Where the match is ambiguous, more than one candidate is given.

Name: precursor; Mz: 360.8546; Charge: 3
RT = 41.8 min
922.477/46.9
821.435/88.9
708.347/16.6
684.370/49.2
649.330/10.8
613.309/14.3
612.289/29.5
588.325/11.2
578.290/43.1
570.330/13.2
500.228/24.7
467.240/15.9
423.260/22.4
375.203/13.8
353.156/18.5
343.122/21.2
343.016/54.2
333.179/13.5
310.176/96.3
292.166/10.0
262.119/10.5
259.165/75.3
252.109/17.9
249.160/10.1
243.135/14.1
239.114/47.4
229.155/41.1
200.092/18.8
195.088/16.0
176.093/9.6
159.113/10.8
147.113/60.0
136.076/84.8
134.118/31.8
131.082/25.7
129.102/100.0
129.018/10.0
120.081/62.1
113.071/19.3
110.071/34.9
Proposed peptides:
- GTTHNFLYK | 0.99
Modifications: none | Elemental formula: C50H73N13O14 | Calculated monoisotopic mass: 1079.5400 Da | Intensity explained: 63% | Bonds covered: 7 of 8 | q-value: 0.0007 | Protein: Cytosolic phospholipase A2 gamma (PLA2G4C, Q9UP65) | Taxon: Homo sapiens | Precursor neutral mass: 1079.542 Da | Stretches of unproven order: G1-T2
Interpreted peaks: immonium H = 110.07; immonium F = 120.08; y1-H2O+ = 129.10; a2+ = 131.08; immonium Y = 136.08; y1+ = 147.11; int. TH = 239.11; int. HN = 252.11; int. NF = 262.12; y2-H2O+ = 292.17; y2+ = 310.18; int. THN = 353.16; int. NFL = 375.20; y3+ = 423.26; int. THNF = 500.23; y4+ = 570.33; y5+ = 684.37; y6+ = 821.44; y7+ = 922.48

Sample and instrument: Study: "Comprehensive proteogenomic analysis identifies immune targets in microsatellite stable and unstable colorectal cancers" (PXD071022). The sample material stems from Homo sapiens. Recorded for this sample: material: primary tumor tissue (colon); clinical group: gastrointestinal stromal tumor; extract: HLA class I peptides (W6/32 immunoprecipitation). There was no protease digestion in this experiment. Source instrument: Orbitrap Ascend.